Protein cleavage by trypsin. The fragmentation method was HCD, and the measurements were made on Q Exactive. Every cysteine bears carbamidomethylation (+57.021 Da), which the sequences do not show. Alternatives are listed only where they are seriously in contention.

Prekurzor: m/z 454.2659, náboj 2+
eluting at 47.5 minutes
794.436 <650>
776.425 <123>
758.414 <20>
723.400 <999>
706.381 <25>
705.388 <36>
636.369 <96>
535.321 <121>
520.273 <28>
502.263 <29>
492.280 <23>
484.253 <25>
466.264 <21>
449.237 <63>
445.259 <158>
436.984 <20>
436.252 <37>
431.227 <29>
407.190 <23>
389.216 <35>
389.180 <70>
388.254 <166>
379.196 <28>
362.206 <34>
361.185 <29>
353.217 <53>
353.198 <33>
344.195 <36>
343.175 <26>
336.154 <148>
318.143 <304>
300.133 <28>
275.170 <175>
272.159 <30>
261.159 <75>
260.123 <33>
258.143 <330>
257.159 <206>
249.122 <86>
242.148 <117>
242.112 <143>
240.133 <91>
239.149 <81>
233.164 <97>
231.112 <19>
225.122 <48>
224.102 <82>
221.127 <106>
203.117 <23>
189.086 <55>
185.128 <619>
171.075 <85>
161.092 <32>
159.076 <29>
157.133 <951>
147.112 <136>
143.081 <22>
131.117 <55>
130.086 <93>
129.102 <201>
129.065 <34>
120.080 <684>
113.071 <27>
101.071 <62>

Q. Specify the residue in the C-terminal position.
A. The residue is lysine (K).

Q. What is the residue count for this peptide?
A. The peptide has 8 residues.

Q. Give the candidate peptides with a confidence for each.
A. IASTFLQK (confidence 0.99)

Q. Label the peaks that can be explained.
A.
imm(Q)	101.071
imm(F)	120.080
y1-H2O	129.102
y1-NH3	130.086
y1	147.112
a2	157.133
int(AS)	159.076
int(ST-CO)	161.092
int(ST-H2O)	171.075
b2	185.128
int(ST)	189.086
int(TF-CO)	221.127
int(TF-H2O)	231.112
int(FL-CO)	233.164
int(AST-H2O)	242.112
int(LQ)	242.148
int(TF)	249.122
y2-H2O	257.159
y2-NH3	258.143
int(AST)	260.123
int(FL)	261.159
b3	272.159
y2	275.170
int(STF-H2O)	318.143
int(STF)	336.154
y6-H2O^2	353.198
y6^2	362.206
y3	388.254
int(FLQ)	389.216
int(ASTF)	407.190
precursor-H2O^2	445.259
int(STFL)	449.237
a5	492.280
b5-H2O	502.263
b5	520.273
y4	535.321
y5	636.369
y6-H2O	705.388
y6	723.400
y7-H2O	776.425
y7	794.436

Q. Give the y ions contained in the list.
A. y1, y2, y3, y4, y5, y6 and y7.

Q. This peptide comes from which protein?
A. Fatty-acid and retinol-binding protein 1 (bma-far-1, A0A0K0J905), residues 193 to 200.

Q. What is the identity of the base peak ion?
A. The ion y6 accounts for m/z 723.400: the last 6 residues (STFLQK), charge 1+.

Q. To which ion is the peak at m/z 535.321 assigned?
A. The peak at m/z 535.321 is the ion y4, which here means the last 4 residues (FLQK), charge 1+.